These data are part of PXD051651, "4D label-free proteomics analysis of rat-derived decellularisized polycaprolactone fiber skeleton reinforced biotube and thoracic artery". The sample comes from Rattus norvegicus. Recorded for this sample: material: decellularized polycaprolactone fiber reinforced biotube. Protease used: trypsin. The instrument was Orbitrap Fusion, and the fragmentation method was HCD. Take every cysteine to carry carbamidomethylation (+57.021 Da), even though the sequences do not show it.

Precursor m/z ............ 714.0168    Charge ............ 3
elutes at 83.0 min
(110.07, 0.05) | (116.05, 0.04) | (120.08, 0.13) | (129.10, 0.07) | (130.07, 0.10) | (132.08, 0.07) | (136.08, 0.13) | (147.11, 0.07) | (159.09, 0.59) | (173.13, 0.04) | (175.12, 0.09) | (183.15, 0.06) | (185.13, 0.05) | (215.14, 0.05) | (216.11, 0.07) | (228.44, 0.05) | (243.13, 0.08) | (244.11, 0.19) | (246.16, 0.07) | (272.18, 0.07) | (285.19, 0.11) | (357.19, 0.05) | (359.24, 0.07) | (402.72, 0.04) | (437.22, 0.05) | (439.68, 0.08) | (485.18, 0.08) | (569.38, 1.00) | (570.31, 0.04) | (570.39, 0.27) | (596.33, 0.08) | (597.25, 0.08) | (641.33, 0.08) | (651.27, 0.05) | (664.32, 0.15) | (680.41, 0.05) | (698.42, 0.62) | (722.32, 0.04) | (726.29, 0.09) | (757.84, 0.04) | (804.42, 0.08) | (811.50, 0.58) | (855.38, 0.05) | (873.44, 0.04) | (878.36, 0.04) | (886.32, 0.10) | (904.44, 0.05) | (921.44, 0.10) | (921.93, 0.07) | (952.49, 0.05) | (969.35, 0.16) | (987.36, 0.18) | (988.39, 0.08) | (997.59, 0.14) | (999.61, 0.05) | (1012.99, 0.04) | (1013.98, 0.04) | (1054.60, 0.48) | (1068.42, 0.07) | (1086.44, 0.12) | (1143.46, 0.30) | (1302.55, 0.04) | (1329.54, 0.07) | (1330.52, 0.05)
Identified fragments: 175.12 = y1; 246.16 = y2; 359.24 = y3; 569.38 = y5; 285.19 = y5²⁺; 698.42 = y6; 811.50 = y7; 997.59 = y8; 1054.60 = y9; 1013.98 = y17²⁺; 437.22 = b4; 597.25 = b5; 726.29 = b6; 886.32 = b7; 987.36 = b8; 1086.44 = b9; 1143.46 = b10; 1329.54 = b11; 680.41 = y6-H2O; 969.35 = b8-H2O; 485.18 = b8-H2O²⁺; 1068.42 = b9-H2O; 185.13 = int. LA; 215.14 = int. LE-CO; 216.11 = int. GW-CO; 243.13 = int. LE; 244.11 = int. GW; 357.19 = int. GWL; 110.07 = Imm-H; 159.09 = Imm-W
Assignment: LDAHCECTVGWLEPLLAR
Estimated probability: 99%
Calculated mass: 2139.0241 Da | Mass error: +2.1 ppm | Backbone bonds with an ion: 14 of 17 | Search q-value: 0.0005 | Observed mass: 2139.029 Da | Termini: one end was not made by the enzyme | Order taken from the database: D2-H4, P14-L15